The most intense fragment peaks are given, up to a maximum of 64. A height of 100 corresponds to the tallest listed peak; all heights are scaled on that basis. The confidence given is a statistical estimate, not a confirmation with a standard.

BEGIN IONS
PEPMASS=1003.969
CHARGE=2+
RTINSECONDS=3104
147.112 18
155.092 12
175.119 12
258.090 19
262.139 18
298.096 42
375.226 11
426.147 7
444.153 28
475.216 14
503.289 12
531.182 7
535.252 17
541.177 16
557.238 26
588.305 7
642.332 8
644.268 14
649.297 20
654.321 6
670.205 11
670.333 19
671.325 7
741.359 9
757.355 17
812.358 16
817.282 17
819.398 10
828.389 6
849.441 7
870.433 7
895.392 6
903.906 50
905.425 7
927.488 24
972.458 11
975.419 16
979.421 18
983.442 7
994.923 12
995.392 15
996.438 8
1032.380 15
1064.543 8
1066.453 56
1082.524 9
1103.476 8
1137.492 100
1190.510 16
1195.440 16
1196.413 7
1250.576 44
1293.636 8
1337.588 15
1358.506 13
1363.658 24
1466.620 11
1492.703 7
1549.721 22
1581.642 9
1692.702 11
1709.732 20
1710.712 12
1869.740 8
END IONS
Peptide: ISPC(cam)GELIASC(cam)SNDQTVR
Confidence in the match: 0.99
Elemental formula: C80H135N25O31S2 | Theoretical neutral mass: 2005.9197 Da | Matched intensity: 45% | Backbone bonds with an ion: 11 of 17 | Source protein: Lissencephaly-1 homolog (100113798, A0A7M7QWW2) | Location: 243-260 | Protein's organism: Nasonia vitripennis
Peak annotations:
175.119,y1
503.289,y4
819.398,y7
979.421,y8
1066.453,y9
1137.492,y10
1250.576,y11
1363.658,y12
1492.703,y13
1549.721,y14
903.906,y16^2
644.268,b6
757.355,b7
870.433,b8
895.392,y16-NH3^2
258.090,int PC(cam)
444.153,int PC(cam)GE
557.238,int PC(cam)GEL

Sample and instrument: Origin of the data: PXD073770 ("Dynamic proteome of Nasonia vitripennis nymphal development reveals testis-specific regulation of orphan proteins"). The specimen is from Nasonia vitripennis. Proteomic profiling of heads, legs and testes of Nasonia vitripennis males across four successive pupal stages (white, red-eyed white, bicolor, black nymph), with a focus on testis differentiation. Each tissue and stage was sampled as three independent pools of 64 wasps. The protease here was trypsin. The spectra were recorded on Q Exactive HF.